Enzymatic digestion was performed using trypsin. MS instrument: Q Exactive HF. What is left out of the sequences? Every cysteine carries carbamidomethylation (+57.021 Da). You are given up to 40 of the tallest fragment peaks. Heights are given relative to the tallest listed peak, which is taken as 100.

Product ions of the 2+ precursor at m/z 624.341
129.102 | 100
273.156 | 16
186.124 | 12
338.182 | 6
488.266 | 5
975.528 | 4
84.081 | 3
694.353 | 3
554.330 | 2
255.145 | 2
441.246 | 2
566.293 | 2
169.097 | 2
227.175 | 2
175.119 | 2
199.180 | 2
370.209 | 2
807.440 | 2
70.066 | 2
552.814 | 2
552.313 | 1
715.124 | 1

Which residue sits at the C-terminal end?
R = arginine.

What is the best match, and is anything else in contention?
SGKPAIQVEYR
Assignment confidence: almost certain, 99%

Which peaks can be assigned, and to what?
- immonium P, 70.066
- immonium K-17, 84.081
- y1, 175.119
- b3-18, 255.145
- b3, 273.156
- y2, 338.182
- b4, 370.209
- b5, 441.246
- y8^2, 488.266
- y9^2, 552.313
- y9^2 isotope, 552.814
- b6, 554.330
- y4, 566.293
- y5, 694.353
- y6, 807.440
- y8, 975.528

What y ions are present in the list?
y1, y2, y4, y5, y6, y8 and y9.

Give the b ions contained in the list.
b3, b4, b5 and b6.